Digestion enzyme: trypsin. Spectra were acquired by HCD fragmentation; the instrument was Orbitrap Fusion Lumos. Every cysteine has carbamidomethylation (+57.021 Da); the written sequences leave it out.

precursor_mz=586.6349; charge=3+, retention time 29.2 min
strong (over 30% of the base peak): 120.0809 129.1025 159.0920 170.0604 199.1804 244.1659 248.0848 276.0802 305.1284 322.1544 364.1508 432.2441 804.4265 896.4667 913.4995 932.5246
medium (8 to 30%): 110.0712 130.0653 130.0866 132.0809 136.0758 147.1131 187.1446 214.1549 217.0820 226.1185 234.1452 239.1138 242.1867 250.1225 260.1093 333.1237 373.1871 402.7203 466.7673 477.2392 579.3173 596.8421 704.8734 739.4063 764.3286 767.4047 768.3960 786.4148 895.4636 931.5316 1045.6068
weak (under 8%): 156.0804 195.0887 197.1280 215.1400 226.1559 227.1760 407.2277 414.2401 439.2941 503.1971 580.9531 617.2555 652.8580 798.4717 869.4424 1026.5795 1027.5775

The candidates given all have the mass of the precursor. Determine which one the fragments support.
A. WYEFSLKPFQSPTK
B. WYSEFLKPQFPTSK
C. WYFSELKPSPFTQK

B
b and y ions that find a matching peak: 9 for A, 12 for B and 8 for C.

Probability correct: 99%
Peak labels:
120.0809: F immonium
129.1025: y1-H2O
130.0866: y1-NH3
136.0758: Y immonium
147.1131: y1
159.0920: W immonium
234.1452: y2
322.1544: a2
364.1508: int SEF
373.1871: int PQF
402.7203: y7++
414.2401: y4-H2O
432.2441: y4
466.7673: y8++
477.2392: int SEFL
579.3173: y5
580.9531: prec-NH3+++
596.8421: y10++
652.8580: y11-NH3++
704.8734: y12++
786.4148: y13++
804.4265: y7
932.5246: y8
1045.6068: y9